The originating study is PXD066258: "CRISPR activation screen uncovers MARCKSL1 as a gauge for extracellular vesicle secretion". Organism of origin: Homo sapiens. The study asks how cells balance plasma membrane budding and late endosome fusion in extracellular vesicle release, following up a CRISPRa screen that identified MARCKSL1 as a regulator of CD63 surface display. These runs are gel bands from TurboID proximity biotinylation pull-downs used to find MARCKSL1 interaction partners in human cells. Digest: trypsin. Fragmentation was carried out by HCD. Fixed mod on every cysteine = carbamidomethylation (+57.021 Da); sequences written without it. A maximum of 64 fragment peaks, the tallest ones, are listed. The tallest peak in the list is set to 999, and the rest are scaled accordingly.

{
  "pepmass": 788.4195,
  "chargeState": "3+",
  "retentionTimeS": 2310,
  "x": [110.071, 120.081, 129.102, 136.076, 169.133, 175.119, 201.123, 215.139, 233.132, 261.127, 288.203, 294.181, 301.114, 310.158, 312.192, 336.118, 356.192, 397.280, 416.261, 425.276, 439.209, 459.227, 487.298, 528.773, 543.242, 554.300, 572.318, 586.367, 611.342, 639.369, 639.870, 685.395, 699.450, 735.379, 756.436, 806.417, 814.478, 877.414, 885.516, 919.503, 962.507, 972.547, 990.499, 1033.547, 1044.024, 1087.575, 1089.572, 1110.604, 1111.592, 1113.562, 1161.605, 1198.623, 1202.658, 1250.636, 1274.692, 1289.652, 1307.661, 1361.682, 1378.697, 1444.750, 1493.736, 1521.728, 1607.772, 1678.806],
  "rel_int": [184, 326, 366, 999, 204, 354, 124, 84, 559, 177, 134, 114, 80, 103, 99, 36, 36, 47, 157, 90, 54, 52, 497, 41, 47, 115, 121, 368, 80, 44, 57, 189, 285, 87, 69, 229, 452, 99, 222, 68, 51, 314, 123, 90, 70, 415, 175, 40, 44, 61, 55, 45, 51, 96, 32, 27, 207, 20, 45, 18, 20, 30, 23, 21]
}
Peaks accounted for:
136.08  Y immonium
175.12  y1
356.19  internal LQN
416.26  y3
439.21  b7++
735.38  y6
806.42  y7
877.41  b7
919.50  y8
962.51  a8
990.50  b8
1033.55  y9
1089.57  b9
1161.61  y10
1202.66  b10
1274.69  y11
1444.75  b12
Matches:
- SNREVQYIVLQNIATMSIQR [secure]
Modified residues: none
Theoretical neutral mass: 2362.2427 Da
Precursor mass error: -2.6 ppm
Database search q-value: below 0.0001
From protein: AP-3 complex subunit beta-1 (AP3B1, O00203)
Location: 345-364
Observed mass: 2362.237 Da
Order not fixed by the main ion series: S1-Y7, T15-S17, I18-Q19